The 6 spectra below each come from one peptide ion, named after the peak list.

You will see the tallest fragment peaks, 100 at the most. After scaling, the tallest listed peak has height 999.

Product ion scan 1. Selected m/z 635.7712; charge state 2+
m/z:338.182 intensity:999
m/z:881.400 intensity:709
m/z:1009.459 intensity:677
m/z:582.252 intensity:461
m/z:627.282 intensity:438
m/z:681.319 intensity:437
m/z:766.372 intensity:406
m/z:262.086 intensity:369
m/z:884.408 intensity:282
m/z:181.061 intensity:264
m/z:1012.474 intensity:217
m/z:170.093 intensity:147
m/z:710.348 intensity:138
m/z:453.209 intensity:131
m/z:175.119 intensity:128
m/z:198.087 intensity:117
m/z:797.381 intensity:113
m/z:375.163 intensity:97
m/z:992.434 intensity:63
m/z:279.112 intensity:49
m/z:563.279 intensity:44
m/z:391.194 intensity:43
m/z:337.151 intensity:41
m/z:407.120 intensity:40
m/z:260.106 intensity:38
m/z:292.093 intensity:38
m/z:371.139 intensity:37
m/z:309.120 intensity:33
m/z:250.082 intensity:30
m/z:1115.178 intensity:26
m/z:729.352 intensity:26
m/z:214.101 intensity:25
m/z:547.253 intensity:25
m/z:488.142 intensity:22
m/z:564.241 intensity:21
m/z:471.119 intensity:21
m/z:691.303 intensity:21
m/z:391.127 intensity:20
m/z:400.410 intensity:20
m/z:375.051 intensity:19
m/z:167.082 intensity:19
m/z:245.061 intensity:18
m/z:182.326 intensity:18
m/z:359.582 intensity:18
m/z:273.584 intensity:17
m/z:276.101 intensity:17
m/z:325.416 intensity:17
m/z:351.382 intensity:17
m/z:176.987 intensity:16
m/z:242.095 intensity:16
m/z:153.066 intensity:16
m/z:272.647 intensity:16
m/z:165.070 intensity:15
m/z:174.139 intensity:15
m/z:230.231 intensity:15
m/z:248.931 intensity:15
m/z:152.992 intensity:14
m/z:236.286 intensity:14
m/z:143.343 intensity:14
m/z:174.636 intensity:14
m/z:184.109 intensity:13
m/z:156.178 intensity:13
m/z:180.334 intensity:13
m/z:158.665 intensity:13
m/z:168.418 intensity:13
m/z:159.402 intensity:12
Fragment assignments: 175.119 y1 +R | 391.194 y3 +SE | 563.279 y5 +TA | 710.348 y6 +F | 797.381 y7 +S | 884.408 y8 +S | 1012.474 y9 +Q
Best hit: [Gln->pyro-Glu]-QM[Oxidation]QSSFTASER - high, 90%

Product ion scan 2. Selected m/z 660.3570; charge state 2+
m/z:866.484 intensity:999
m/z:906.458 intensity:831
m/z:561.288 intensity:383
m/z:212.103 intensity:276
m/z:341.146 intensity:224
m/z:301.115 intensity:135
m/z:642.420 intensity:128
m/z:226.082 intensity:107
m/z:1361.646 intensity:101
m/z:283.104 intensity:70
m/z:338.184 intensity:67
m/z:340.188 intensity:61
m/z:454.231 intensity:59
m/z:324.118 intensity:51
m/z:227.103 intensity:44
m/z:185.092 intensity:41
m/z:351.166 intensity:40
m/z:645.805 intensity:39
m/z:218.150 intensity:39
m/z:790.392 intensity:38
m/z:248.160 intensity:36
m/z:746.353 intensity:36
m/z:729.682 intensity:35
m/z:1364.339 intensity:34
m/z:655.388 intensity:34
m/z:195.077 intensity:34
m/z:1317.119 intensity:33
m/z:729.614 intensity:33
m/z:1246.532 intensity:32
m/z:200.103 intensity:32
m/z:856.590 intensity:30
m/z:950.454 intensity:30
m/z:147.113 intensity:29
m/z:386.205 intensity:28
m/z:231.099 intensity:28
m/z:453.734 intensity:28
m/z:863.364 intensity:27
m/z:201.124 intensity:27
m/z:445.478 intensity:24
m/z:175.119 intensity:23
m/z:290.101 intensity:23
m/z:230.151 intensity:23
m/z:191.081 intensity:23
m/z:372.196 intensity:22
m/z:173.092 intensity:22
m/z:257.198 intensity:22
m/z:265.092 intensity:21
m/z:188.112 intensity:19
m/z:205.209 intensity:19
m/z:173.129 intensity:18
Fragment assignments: 175.119 y1 +R | 655.388 y6 | 866.484 y8 +PN | 212.103 b2 +NP | 341.146 b3 +E | 454.231 b4 +I | 195.077 b2-NH3 | 324.118 b3-NH3 | 340.188 internal PEI
Best hit: NPEIPNPAIAQR - high, 90%

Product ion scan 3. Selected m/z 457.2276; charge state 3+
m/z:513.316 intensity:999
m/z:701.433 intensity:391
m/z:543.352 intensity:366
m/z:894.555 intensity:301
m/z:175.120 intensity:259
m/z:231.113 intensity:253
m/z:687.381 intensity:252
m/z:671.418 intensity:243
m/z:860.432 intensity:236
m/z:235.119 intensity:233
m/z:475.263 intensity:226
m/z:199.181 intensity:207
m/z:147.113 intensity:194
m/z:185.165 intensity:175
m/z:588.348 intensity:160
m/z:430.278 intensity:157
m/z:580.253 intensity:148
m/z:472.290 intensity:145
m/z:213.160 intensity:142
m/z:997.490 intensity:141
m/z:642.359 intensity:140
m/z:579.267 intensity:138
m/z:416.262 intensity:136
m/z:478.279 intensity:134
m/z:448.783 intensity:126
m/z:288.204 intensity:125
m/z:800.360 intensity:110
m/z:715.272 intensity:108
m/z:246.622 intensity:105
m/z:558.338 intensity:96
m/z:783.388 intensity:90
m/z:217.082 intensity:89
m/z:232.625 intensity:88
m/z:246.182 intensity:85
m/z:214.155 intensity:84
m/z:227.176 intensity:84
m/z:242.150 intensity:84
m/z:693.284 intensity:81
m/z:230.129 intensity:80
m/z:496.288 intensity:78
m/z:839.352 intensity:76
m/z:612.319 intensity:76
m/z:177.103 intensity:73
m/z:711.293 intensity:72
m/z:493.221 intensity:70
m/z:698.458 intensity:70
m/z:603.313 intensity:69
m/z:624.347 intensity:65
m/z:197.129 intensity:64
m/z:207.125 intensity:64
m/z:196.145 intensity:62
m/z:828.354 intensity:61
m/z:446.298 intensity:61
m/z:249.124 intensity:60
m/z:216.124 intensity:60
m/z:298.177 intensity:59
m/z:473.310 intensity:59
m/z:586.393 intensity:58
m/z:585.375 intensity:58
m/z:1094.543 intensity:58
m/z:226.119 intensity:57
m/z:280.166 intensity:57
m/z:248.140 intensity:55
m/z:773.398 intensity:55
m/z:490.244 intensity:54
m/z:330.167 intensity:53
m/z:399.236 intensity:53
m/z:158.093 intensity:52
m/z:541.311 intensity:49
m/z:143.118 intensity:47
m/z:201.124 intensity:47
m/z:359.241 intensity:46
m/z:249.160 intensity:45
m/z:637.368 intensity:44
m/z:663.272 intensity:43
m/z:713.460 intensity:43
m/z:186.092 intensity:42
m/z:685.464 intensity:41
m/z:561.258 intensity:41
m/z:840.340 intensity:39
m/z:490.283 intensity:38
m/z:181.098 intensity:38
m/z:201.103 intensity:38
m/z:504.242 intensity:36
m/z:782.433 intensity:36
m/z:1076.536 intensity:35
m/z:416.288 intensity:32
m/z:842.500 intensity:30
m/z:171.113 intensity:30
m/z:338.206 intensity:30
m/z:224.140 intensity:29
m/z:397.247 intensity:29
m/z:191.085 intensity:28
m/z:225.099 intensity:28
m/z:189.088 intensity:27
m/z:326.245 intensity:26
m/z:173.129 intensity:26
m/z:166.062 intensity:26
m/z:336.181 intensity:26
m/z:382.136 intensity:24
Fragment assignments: 175.120 y1 +R | 288.204 y2 +L | 416.262 y3 +Q | 513.316 y4 +P | 642.359 y5 +E | 773.398 y6 +M | 860.432 y7 +S | 997.490 y8 +H | 1094.543 y9 +P | 158.093 y1-NH3 | 399.236 y3-NH3 | 496.288 y4-NH3 | 624.347 y5-H2O | 490.244 y8-H2O²⁺ | 1076.536 y9-H2O | 493.221 b4-NH3 | 246.622 b4-H2O²⁺ | 579.267 b5-H2O | 580.253 b5-NH3 | 711.293 b6-NH3 | 839.352 b7-H2O | 840.340 b7-NH3 | 248.140 a2
Best hit: QFPHSMEPQLR - very high, 99%

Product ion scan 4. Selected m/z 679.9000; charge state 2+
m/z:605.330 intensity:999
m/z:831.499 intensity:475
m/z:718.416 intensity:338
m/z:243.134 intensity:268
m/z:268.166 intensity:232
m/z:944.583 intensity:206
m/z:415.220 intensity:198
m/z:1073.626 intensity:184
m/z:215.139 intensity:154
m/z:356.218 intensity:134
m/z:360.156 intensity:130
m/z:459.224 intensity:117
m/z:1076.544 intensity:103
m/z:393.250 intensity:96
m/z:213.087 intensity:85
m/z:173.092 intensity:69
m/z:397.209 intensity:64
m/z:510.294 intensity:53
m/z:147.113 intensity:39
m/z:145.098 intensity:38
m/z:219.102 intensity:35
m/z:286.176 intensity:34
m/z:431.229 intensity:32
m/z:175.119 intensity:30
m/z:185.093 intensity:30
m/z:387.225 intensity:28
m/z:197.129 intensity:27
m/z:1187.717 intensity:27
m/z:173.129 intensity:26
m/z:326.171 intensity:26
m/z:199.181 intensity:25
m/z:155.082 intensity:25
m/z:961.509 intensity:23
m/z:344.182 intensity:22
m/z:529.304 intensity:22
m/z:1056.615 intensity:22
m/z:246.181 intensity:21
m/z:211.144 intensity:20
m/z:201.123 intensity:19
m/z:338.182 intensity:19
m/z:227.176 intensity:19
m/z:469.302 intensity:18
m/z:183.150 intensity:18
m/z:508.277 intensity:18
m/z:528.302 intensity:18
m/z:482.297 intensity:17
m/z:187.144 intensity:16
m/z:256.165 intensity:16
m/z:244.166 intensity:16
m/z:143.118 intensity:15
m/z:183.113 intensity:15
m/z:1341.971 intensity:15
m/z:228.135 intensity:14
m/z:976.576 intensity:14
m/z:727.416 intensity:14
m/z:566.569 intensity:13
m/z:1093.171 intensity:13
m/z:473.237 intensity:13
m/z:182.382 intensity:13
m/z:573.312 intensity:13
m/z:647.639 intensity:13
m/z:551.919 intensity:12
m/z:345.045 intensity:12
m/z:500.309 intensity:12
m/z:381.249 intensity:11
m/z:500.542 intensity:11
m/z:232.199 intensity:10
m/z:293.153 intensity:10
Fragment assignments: 147.113 y1 +K | 246.181 y2 +V | 393.250 y3 +F | 508.277 y4 +D | 605.330 y5 +P | 718.416 y6 +I | 831.499 y7 +L | 944.583 y8 +I | 1073.626 y9 +E | 173.092 b2 +AT | 286.176 b3 +L | 415.220 b4 +E | 528.302 b5 +I | 155.082 b2-H2O | 268.166 b3-H2O | 397.209 b4-H2O | 510.294 b5-H2O | 145.098 a2 | 387.225 a4 | 500.309 a5 | 183.150 internal IP-CO | 185.093 internal PD-CO | 187.144 internal TL-CO | 197.129 internal TL-H2O | 199.181 internal IL-CO | 211.144 internal IP | 213.087 internal PD | 215.139 internal TL | 227.176 internal IL | 243.134 internal LE | 326.171 internal IPD | 344.182 internal TLE | 356.218 internal LEI | 360.156 internal PDF | 459.224 internal PDFV | 469.302 internal LEIL | 473.237 internal IPDF
Best hit: ATLEILIPDFVK - very high, 99%

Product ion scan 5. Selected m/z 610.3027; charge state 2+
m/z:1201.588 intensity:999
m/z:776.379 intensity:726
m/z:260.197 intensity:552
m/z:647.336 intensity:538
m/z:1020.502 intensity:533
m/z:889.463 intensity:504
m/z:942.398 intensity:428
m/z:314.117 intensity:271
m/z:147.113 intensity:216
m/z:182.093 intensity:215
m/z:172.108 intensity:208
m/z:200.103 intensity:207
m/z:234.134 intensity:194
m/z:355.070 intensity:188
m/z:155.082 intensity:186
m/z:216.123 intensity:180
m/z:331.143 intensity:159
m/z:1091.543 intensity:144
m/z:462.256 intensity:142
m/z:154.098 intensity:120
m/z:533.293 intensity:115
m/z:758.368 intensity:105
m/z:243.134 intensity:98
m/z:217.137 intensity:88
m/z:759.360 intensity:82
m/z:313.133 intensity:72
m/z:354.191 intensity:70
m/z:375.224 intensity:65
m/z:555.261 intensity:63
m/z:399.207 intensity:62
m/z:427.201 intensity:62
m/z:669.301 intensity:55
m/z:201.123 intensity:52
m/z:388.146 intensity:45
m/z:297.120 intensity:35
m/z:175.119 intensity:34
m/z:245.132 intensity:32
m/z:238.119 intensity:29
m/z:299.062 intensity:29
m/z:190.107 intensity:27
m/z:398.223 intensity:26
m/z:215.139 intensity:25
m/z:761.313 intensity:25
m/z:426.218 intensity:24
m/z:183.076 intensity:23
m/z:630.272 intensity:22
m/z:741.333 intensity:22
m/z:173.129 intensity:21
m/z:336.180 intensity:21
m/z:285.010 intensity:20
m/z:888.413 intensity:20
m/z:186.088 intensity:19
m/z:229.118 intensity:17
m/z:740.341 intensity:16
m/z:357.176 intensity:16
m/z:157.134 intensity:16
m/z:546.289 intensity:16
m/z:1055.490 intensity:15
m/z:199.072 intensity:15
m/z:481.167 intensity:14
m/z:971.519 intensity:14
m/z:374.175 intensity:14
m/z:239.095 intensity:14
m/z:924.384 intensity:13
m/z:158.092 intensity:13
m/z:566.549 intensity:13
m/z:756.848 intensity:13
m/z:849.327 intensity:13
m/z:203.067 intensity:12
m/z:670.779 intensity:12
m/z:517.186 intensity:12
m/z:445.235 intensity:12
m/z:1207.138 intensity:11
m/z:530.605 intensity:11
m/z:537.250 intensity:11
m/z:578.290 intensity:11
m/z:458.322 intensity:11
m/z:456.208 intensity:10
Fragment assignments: 147.113 y1 +K | 260.197 y2 +I | 375.224 y3 +D | 462.256 y4 +S | 533.293 y5 +A | 647.336 y6 +N | 776.379 y7 +E | 889.463 y8 +L | 445.235 y8²⁺ | 1020.502 y9 +M | 1091.543 y10 +A | 200.103 b2 +QA | 331.143 b3 +M | 758.368 y7-H2O | 759.360 y7-NH3 | 182.093 b2-H2O | 183.076 b2-NH3 | 313.133 b3-H2O | 314.117 b3-NH3 | 426.218 b4-H2O | 427.201 b4-NH3 | 555.261 b5-H2O | 669.301 b6-H2O | 740.341 b7-H2O | 942.398 b9-H2O | 1055.490 b10-H2O | 172.108 a2 | 158.092 internal NA-CO | 186.088 internal NA | 201.123 internal DI-CO | 203.067 internal SD | 215.139 internal LE-CO | 217.137 internal ML-CO | 229.118 internal DI | 243.134 internal LE | 245.132 internal ML | 357.176 internal LEN | 374.175 internal MLE | 388.146 internal NASD
Best hit: QAMLENASDIK - very high, 99%

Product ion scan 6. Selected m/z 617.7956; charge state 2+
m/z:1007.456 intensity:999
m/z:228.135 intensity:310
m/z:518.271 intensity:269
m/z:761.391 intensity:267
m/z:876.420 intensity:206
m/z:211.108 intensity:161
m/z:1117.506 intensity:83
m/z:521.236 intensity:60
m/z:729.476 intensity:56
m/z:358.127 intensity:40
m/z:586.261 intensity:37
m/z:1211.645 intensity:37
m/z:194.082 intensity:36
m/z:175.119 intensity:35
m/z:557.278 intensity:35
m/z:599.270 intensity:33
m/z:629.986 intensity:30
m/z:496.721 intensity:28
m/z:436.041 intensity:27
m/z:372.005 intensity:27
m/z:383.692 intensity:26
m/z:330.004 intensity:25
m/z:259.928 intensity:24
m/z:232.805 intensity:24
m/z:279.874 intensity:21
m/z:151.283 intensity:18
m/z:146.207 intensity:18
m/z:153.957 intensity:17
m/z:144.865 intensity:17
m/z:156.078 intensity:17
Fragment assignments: 175.119 y1 +R | 518.271 y5 | 761.391 y8 +GSV | 876.420 y9 +D | 1007.456 y10 +M | 228.135 b2 +VQ | 1117.506 y11-H2O | 211.108 b2-NH3
Best hit: VQMDGSVSGAQR - high, 90%

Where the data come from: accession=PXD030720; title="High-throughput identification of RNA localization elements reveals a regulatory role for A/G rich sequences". Sampled organism(s): Mus musculus. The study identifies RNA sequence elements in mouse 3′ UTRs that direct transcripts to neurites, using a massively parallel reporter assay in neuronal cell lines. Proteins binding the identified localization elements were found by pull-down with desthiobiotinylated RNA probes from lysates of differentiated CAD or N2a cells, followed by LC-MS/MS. The digesting enzyme was trypsin. Data acquired on Q Exactive HF. Multiply charged fragments may be listed at their singly charged m/z, since the data were charge-deconvoluted.